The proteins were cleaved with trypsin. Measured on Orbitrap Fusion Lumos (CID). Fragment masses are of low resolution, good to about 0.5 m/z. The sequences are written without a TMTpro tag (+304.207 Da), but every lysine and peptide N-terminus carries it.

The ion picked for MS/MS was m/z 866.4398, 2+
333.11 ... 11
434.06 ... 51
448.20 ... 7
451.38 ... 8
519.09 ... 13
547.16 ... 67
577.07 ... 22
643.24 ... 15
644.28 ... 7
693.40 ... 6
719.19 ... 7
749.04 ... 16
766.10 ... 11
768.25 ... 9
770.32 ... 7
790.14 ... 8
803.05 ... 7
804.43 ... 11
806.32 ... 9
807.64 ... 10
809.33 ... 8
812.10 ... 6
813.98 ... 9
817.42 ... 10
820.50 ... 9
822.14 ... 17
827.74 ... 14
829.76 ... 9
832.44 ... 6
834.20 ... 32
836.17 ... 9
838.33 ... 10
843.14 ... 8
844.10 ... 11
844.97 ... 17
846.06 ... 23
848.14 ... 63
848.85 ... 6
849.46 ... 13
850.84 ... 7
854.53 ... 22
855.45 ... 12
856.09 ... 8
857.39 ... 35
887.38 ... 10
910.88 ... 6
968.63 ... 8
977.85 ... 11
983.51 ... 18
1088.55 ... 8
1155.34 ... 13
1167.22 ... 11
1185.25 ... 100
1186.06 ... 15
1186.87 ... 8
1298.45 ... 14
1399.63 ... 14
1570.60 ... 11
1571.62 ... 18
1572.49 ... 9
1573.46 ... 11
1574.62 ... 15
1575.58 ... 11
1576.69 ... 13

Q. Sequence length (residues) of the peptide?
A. Its length is 13 residues.

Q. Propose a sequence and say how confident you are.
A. EIPPLEGDEDASR
Assignment confidence: almost certain

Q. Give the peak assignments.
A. 333.11: y3, 434.06: b1, 448.20: y4, 519.09: a2, 547.16: b2, 577.07: y5, 749.04: y7, 836.17: b5-18, 854.53: b5, 855.45: b5 isotope, 857.39: parent-18^2, 983.51: b6, 1088.55: y10, 1155.34: b8, 1185.25: y11, 1186.06: y11 isotope, 1298.45: y12, 1399.63: b10

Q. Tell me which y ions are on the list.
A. y3, y4, y5, y7, y10, y11 and y12.